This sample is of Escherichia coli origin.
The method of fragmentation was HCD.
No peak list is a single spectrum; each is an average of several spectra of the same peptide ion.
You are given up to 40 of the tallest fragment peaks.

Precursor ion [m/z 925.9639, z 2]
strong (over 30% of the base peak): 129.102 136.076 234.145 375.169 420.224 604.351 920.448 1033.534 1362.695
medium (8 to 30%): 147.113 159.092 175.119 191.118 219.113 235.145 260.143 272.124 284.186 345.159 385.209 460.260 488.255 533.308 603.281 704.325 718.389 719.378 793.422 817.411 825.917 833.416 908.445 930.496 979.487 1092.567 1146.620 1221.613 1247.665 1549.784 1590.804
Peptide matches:
#1 MKDIDTLISN(+0.98)N(+0.98)ALWSK - 0.99
PTMs: deamidation on N10 and deamidation on N11; Molecular formula: C81H131N19O28S; Share of listed intensity explained: 50%; Bond coverage: 13 of 15; From protein: Carbonic anhydrase 2 (can, P61517); Protein's organism: Escherichia coli
What each peak is: y(1)-H2O 129.102 | b(3) 375.169 | y(3) 420.224 | y(2) 234.145 | y(5) 604.351 | b(2) 260.143 | b(5) 603.281 | b(7) 817.411 | W immonium 159.092 | y(4) 533.308 | y(6) 719.378 | b(8) 930.496 | y(1) 147.113 | b(4) 488.255 | b(6) 704.325 | y(2) isotope 235.145 | a(4) 460.260